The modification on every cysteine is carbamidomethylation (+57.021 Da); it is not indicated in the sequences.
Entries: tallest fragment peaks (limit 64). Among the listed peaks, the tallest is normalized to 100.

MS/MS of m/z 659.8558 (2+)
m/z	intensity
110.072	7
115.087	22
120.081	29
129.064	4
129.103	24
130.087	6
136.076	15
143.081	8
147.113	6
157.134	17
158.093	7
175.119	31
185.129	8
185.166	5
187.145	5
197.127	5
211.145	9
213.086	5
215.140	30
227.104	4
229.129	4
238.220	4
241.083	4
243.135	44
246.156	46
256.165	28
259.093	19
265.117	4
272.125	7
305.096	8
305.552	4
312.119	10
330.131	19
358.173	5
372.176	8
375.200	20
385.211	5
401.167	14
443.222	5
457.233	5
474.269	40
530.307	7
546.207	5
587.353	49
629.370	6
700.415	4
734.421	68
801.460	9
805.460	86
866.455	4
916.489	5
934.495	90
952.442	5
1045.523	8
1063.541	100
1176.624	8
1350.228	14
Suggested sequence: AAIEEAFIVEAR (confidence 0.99)
Mods: none
Intensity explained: 80%
From protein: Cap binding protein (SMACR_04407, A0A8S8ZT57)
Species: Sordaria macrospora
Precursor neutral mass: 1317.697 Da
Order not fixed by the main ion series: none
Peak labels: a(2) = 115.087 | Imm-F = 120.081 | b(2) = 143.081 | internal AI-CO = 157.134 | y(1)-NH3 = 158.093 | y(1) = 175.119 | internal AI = 185.129 | internal IE-CO = 215.140 | y(2)-NH3 = 229.129 | internal EE-H2O = 241.083 | internal IE = 243.135 | y(2) = 246.156 | b(3) = 256.165 | internal EE = 259.093 | internal EEA-H2O = 312.119 | internal EEA = 330.131 | y(3)-NH3 = 358.173 | internal IEE = 372.176 | y(3) = 375.200 | b(4) = 385.211 | y(4) = 474.269 | y(5) = 587.353 | y(6) = 734.421 | y(7) = 805.460 | y(8)-H2O = 916.489 | y(8) = 934.495 | y(9)-H2O = 1045.523 | y(9) = 1063.541 | y(10) = 1176.624

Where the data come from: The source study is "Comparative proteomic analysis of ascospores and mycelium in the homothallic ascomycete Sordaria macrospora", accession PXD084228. Sample source (organism): Sordaria macrospora. Sample details: genotype: wild type; medium: SWG medium. Digest: trypsin. Spectra from Q Exactive HF, fragmentation method HCD.